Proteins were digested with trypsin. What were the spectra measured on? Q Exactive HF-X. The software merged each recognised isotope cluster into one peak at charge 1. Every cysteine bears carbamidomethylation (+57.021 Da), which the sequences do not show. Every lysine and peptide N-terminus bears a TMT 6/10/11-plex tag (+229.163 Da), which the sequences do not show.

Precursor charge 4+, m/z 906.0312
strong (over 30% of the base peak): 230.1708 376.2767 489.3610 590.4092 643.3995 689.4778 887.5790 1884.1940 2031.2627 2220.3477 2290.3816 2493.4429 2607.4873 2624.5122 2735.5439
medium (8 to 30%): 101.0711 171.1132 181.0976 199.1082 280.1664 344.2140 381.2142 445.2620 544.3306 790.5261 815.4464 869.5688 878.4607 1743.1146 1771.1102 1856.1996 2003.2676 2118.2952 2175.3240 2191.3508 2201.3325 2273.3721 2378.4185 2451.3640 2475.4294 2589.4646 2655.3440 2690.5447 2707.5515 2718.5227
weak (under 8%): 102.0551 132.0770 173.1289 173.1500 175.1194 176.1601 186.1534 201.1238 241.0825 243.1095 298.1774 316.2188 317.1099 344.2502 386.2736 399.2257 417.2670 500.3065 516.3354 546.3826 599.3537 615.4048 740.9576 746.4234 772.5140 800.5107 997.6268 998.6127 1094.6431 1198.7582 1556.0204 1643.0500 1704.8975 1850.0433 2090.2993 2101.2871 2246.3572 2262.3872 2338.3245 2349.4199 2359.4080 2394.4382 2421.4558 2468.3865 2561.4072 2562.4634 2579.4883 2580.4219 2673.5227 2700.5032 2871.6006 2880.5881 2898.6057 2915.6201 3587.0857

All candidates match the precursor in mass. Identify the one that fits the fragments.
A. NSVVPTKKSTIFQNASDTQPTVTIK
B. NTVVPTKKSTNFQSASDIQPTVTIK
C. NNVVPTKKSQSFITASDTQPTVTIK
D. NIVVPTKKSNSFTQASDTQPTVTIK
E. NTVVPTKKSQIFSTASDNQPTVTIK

E fits best. Series b and y, matched ions: 8 for A, 16 for B, 7 for C, 9 for D and 18 for E.

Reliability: 0.99
Assigned peaks: [(376.28, "y1"), (489.36, "y2"), (590.41, "y3"), (689.48, "y4"), (790.53, "y5"), (887.58, "y6"), (344.21, "b1"), (445.26, "b2"), (544.33, "b3"), (643.40, "b4"), (1198.76, "b7"), (1556.02, "b8"), (1643.05, "b9"), (1771.11, "b10"), (1884.19, "b11"), (2031.26, "b12"), (2118.30, "b13"), (2290.38, "b15"), (772.51, "y5-H2O"), (869.57, "y6-H2O"), (997.63, "y7-H2O"), (998.61, "y7-NH3"), (2201.33, "b14-H2O"), (2273.37, "b15-NH3"), (2359.41, "b16-H2O"), (2475.43, "b17-NH3"), (2589.46, "b18-NH3"), (2915.62, "b21-NH3"), (316.22, "a1"), (417.27, "a2"), (516.34, "a3"), (615.40, "a4"), (1743.11, "a10"), (1856.20, "a11"), (2003.27, "a12"), (2090.30, "a13"), (2262.39, "a15"), (171.11, "internal PT-CO"), (173.13, "internal TV-CO"), (181.10, "internal PT-H2O"), (199.11, "internal PT"), (201.12, "internal TV"), (243.11, "internal NQ"), (280.17, "internal VPT-H2O"), (298.18, "internal VPT"), (317.11, "internal SDN"), (399.23, "internal PTVT"), (101.07, "Imm-Q"), (230.17, "whole tag")]